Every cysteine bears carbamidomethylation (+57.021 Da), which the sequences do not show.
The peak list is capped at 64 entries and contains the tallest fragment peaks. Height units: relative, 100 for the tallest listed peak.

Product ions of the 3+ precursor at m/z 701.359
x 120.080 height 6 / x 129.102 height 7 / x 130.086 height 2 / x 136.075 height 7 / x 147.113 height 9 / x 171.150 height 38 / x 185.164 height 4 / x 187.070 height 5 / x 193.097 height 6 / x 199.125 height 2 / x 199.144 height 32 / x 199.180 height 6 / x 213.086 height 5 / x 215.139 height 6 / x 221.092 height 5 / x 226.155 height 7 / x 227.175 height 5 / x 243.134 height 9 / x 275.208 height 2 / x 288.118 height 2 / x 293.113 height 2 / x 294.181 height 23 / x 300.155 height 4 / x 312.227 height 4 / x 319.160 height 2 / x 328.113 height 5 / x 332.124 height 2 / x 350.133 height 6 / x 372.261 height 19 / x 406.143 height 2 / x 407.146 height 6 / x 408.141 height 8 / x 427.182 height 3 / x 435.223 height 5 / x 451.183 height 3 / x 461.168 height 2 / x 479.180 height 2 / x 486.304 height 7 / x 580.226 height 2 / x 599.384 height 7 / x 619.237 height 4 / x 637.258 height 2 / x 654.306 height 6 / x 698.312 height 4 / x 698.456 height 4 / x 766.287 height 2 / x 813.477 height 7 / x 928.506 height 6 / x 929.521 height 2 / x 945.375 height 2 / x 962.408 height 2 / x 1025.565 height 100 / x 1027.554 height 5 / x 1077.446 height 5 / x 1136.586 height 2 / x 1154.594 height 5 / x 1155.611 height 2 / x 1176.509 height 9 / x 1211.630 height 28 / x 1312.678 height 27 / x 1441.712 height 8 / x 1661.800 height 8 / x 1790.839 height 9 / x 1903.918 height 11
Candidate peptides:
1) VVIEGYETGEPDDVLNPKK (99%)
Modified residues: none
Formula: C93H148N22O33
Monoisotopic mass: 2101.0579 Da
Intensity explained: 80%
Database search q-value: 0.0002
Observed mass: 2101.055 Da
Order not fixed by the main ion series: G5-Y6
Peak identities:
x 120.080 height 6 id unassigned / x 129.102 height 7 id y1-H2O / x 130.086 height 2 id y1-NH3 / x 136.075 height 7 id imm. Y / x 147.113 height 9 id y1 / x 171.150 height 38 id a2 / x 185.164 height 4 id unassigned / x 187.070 height 5 id internal-EG / x 193.097 height 6 id internal-GY-CO / x 199.125 height 2 id unassigned / x 199.144 height 32 id b2 / x 199.180 height 6 id unassigned / x 213.086 height 5 id internal-PD / x 215.139 height 6 id internal-IE-CO / x 221.092 height 5 id internal-GY / x 226.155 height 7 id internal-PK / x 227.175 height 5 id unassigned / x 243.134 height 9 id internal-IE / x 275.208 height 2 id y2 / x 288.118 height 2 id internal-ETG / x 293.113 height 2 id internal-YE / x 294.181 height 23 id unassigned / x 300.155 height 4 id internal-IEG / x 312.227 height 4 id b3 / x 319.160 height 2 id unassigned / x 328.113 height 5 id internal-PDD / x 332.124 height 2 id internal-EGY-H2O / x 350.133 height 6 id internal-EGY / x 372.261 height 19 id y3 / x 406.143 height 2 id unassigned / x 407.146 height 6 id unassigned / x 408.141 height 8 id unassigned / x 427.182 height 3 id internal-PDDV / x 435.223 height 5 id unassigned / x 451.183 height 3 id internal-GYET / x 461.168 height 2 id unassigned / x 479.180 height 2 id internal-EGYE / x 486.304 height 7 id y4 / x 580.226 height 2 id unassigned / x 599.384 height 7 id y5 / x 619.237 height 4 id unassigned / x 637.258 height 2 id unassigned / x 654.306 height 6 id internal-PDDVLN / x 698.312 height 4 id unassigned / x 698.456 height 4 id y6 / x 766.287 height 2 id unassigned / x 813.477 height 7 id y7 / x 928.506 height 6 id y8 / x 929.521 height 2 id unassigned / x 945.375 height 2 id unassigned / x 962.408 height 2 id unassigned / x 1025.565 height 100 id y9 / x 1027.554 height 5 id unassigned / x 1077.446 height 5 id unassigned / x 1136.586 height 2 id y10-H2O / x 1154.594 height 5 id y10 / x 1155.611 height 2 id unassigned / x 1176.509 height 9 id unassigned / x 1211.630 height 28 id y11 / x 1312.678 height 27 id y12 / x 1441.712 height 8 id y13 / x 1661.800 height 8 id y15 / x 1790.839 height 9 id y16 / x 1903.918 height 11 id y17

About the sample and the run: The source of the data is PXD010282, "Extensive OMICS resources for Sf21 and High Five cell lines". The study covers Spodoptera frugiperda and Trichoplusia ni. Sample conditions: strain: High Five; material: cells; extract: tryptic peptides, high pH reversed-phase prefractionated; method: MaxQuant Andromeda peak list, HCD FTMS. The proteins were cleaved with trypsin. Multiply charged fragments may be listed at their singly charged m/z, since the data were charge-deconvoluted.